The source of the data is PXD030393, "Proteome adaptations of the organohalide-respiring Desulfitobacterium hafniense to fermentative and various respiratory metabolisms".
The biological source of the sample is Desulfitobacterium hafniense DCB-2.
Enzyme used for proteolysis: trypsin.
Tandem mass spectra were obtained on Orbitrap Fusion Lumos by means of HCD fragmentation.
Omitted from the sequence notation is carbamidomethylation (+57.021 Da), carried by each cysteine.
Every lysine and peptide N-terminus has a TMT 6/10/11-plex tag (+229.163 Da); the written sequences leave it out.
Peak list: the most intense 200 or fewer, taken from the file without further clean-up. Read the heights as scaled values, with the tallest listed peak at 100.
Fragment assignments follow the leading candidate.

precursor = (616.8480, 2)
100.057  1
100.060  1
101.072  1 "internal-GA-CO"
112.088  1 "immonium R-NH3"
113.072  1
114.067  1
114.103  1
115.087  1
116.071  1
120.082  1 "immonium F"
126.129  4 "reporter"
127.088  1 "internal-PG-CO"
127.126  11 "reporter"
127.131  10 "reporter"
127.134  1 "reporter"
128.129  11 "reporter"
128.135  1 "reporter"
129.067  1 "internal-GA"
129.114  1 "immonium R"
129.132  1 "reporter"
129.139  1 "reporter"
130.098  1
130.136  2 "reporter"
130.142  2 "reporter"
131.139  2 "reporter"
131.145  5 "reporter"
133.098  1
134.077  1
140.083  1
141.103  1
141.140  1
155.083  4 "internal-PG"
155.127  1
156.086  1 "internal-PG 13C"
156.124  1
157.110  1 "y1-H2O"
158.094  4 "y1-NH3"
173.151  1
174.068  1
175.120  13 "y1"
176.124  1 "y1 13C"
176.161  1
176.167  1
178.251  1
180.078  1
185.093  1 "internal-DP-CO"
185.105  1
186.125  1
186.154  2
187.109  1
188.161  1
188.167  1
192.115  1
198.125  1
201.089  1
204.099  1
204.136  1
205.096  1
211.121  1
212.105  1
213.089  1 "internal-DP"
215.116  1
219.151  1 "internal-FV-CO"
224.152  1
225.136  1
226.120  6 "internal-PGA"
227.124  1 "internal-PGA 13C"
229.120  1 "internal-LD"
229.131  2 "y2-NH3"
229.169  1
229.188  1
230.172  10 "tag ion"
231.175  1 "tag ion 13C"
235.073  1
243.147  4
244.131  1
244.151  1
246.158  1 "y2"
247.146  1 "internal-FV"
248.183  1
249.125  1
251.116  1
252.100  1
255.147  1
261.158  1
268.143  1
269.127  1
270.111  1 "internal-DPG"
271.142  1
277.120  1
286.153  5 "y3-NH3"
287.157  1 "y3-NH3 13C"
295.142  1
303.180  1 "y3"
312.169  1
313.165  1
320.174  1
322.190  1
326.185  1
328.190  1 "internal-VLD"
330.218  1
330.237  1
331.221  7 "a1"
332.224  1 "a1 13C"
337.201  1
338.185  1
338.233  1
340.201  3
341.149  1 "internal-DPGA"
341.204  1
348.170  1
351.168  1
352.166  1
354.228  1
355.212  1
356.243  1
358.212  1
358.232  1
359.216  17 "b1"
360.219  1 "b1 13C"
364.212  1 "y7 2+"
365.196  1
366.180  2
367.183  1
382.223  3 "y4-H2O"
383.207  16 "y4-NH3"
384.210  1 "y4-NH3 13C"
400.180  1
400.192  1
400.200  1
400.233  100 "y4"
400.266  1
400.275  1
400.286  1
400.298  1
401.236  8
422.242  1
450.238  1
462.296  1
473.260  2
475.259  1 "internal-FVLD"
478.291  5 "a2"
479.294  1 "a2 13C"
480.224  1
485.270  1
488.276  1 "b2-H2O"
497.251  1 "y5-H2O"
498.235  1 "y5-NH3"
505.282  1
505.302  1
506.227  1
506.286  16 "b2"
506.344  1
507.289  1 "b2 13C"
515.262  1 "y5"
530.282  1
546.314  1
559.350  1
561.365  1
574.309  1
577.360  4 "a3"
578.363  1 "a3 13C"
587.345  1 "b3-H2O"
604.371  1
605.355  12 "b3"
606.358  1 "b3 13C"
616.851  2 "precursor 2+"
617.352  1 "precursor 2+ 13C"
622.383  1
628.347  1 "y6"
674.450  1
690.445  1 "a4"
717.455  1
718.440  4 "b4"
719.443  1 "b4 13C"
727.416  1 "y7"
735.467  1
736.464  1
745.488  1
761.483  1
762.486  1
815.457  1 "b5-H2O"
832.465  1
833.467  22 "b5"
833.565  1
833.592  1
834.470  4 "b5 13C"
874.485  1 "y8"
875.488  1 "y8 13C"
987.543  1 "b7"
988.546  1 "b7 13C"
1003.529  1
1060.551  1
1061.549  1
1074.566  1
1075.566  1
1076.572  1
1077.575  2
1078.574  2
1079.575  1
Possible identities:
1. EFVLDPGAR, secure
Mods: only the fixed ones
Intensity explained: 85%
Backbone bonds with an ion: 8 of 8
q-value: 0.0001
From protein: CO dehydrogenase/acetyl-CoA synthase delta subunit, TIM barrel (Dhaf_2796, B8FXA1)